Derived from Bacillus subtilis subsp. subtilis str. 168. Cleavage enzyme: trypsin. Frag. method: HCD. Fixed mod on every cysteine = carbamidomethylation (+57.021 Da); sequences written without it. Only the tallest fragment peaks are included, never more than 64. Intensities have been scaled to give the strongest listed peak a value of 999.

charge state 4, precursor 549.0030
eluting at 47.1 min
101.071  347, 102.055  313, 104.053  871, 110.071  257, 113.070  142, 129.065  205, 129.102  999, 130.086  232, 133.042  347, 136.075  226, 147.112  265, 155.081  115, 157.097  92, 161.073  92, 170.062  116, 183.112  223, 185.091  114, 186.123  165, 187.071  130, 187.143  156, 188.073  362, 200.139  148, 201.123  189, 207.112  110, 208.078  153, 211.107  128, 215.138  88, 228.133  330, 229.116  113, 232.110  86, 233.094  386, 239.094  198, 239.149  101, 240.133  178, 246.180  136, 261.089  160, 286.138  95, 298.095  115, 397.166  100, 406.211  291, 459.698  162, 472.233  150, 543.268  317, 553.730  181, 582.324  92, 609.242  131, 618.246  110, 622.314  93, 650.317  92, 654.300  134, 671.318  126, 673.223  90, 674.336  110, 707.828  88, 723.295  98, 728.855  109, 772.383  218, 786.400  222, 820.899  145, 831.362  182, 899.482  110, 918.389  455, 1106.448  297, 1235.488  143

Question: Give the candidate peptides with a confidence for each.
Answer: MEQKTLQVEGMSCQHCVK
ID confidence: 99%

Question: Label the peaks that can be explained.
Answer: 101.071 immonium Q; 102.055 immonium E; 104.053 immonium M; 110.071 immonium H; 129.102 y1-H2O; 130.086 y1-NH3; 133.042 immonium C(cam); 147.112 y1; 233.094 a2; 246.180 y2; 261.089 b2; 286.138 VEG internal; 397.166 HCV internal; 406.211 y3; 459.698 y7++; 543.268 y4; 553.730 y9++; 609.242 y10-H2O++; 618.246 y10++; 654.300 y5-NH3; 671.318 y5; 723.295 y12-NH3++; 831.362 y6; 918.389 y7; 1106.448 y9; 1235.488 y10